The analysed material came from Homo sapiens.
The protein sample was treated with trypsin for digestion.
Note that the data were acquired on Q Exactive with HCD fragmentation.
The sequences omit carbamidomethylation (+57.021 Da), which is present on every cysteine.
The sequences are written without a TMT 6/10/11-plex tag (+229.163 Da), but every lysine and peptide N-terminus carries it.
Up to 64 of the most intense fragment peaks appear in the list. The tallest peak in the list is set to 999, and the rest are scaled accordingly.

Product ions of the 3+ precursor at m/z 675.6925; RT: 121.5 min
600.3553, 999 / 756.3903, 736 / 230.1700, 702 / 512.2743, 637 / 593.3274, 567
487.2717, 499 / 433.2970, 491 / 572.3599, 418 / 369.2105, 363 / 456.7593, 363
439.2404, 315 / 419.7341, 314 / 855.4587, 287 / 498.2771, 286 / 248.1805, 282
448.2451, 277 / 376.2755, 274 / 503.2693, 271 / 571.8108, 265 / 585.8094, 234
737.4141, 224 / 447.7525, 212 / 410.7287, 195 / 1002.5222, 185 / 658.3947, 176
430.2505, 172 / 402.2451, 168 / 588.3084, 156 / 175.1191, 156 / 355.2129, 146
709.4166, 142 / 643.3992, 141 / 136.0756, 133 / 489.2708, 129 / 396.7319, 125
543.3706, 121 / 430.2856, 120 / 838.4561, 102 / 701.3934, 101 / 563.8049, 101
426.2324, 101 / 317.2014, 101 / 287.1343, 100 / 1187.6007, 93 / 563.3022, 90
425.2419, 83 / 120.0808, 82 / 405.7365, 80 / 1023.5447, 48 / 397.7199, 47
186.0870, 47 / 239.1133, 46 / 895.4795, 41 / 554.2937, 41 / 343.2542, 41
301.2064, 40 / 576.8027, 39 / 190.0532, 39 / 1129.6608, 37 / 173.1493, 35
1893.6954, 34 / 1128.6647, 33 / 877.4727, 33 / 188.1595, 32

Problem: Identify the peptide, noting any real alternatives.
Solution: AEGIHTGQFVYCGK - near certain

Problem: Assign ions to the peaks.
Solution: [(120.08, "Imm-F"), (136.08, "Imm-Y"), (186.09, "int(GQ)"), (230.17, "tag ion"), (239.11, "int(HT)"), (287.13, "int(TGQ)"), (301.21, "b1"), (369.21, "b5^2+"), (376.28, "y1"), (410.73, "b6-H2O^2+"), (419.73, "b6^2+"), (430.25, "b2"), (433.30, "y2"), (439.24, "b7-H2O^2+"), (448.25, "b7^2+"), (487.27, "b3"), (503.27, "b8-H2O^2+"), (512.27, "b8^2+"), (572.36, "a4"), (576.80, "b9-H2O^2+"), (585.81, "b9^2+"), (593.33, "y3"), (600.36, "b4"), (709.42, "a5"), (737.41, "b5"), (756.39, "y4"), (838.46, "b6"), (855.46, "y5"), (877.47, "b7-H2O"), (895.48, "b7"), (1002.52, "y6"), (1023.54, "b8"), (1187.60, "y8")]

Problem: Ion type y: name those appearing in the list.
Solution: y1, y2, y3, y4, y5, y6 and y8.

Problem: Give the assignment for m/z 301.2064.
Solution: m/z 301.2064: b1, the first residue (A), charge 1+.

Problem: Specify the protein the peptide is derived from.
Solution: Large ribosomal subunit protein uL2 (RPL8, P62917), residues 79 to 92.

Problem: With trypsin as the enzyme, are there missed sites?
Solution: None.